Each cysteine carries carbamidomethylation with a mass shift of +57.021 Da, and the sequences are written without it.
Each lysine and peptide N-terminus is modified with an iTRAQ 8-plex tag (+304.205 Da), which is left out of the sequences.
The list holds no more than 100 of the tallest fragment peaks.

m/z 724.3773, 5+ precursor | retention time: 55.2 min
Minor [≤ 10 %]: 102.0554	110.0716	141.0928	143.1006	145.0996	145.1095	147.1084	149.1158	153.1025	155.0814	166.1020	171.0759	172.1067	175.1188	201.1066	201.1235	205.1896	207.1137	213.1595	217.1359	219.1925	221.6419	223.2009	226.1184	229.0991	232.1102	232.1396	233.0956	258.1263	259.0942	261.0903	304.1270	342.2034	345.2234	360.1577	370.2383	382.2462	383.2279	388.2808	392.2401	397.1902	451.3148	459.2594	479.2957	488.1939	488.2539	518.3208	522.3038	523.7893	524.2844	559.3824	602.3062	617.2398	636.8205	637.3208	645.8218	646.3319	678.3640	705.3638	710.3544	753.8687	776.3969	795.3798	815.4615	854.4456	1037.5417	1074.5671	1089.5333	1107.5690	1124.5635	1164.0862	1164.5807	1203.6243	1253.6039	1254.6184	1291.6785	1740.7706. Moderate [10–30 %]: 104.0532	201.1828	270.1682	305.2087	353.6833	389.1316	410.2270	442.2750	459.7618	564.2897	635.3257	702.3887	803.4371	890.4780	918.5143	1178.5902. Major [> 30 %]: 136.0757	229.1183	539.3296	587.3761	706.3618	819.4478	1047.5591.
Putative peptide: SGDAAIVEMIPGKPMCVESFSTYPPLGR - very strong, 99%
PTMs: only the fixed ones
Elemental formula: C146[13C]14H257N39[15N]2O47S3
Theoretical neutral mass: 3616.8553 Da
Mass error: -1.4 ppm
Bonds covered: 20 of 27
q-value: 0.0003
Taxon: Ctenopharyngodon idella
Order not fixed by the main ion series: G2-D3, P11-V17
Matched peaks:
102.0554 immonium E
104.0532 immonium M
136.0757 immonium Y
155.0814 internal-PG
175.1188 y1
201.1066 internal-PM-CO
201.1235 internal-VE-CO
213.1595 internal-IV
221.6419 y4++
229.0991 internal-PM
229.1183 internal-VE
232.1396 y2
233.0956 internal-EM-CO
261.0903 internal-EM
270.1682 y5++
305.2087 tag ion
342.2034 internal-IVE
345.2234 y3
360.1577 internal-VEM
389.1316 internal-PMC
392.2401 b1
442.2750 y4
488.1939 internal-PMCV
522.3038 y5-NH3
539.3296 y5
564.2897 b3
587.3761 internal-PGK
617.2398 internal-PMCVE
635.3257 b4
678.3640 a5
702.3887 y6
706.3618 b5
776.3969 y18+++
803.4371 y7
819.4478 b6
890.4780 y8
918.5143 b7
1037.5417 y9
1047.5591 b8
1124.5635 y10
1164.0862 y18++
1164.5807 y18++ M+1
1178.5902 b9
1253.6039 y11
1291.6785 b10

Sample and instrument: The proteins underwent trypsin digestion. Mass spectrometer: Q Exactive.